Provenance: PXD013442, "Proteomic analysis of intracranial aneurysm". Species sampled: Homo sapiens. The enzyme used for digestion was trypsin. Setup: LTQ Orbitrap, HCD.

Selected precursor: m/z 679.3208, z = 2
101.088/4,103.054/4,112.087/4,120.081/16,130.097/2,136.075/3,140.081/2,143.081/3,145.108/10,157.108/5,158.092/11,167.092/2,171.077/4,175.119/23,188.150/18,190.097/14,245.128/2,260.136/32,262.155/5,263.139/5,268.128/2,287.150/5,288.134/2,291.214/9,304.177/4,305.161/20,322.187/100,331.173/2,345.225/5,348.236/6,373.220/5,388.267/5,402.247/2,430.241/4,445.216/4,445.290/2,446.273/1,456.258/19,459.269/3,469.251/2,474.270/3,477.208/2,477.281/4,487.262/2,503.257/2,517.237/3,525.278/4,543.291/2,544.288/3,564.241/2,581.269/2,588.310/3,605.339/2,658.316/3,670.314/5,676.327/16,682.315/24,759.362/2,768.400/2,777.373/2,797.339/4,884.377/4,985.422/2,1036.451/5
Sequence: [+144.1021]-DITSDTSGDFR
Probability: 99%
Chemical formula: C53[13C]3H88N15[15N]O23
Backbone bonds with an ion: 8 of 10
From protein: Annexin A1 (ANXA1, P04083)
Precursor neutral mass: 1356.627 Da
Fragment matches:
- 175.119: y1 +R
- 322.187: y2 +F
- 581.269: y5 +SGD
- 682.315: y6 +T
- 797.339: y7 +D
- 884.377: y8 +S
- 985.422: y9 +T
- 260.136: b1 +[+144.1021]-D
- 373.220: b2 +I
- 474.270: b3 +T
- 676.327: b5 +SD
- 777.373: b6 +T
- 1036.451: b9 +SGD
- 157.108: y1-H2O
- 158.092: y1-NH3
- 304.177: y2-H2O
- 305.161: y2-NH3
- 477.208: y4-NH3
- 564.241: y5-NH3
- 456.258: b3-H2O
- 543.291: b4-H2O
- 658.316: b5-H2O
- 759.362: b6-H2O
- 345.225: a2
- 446.273: a3
- 670.314: precursor-H2O++
- 112.087: imm(R-NH3)
- 120.081: imm(F)
- 145.108: tag ion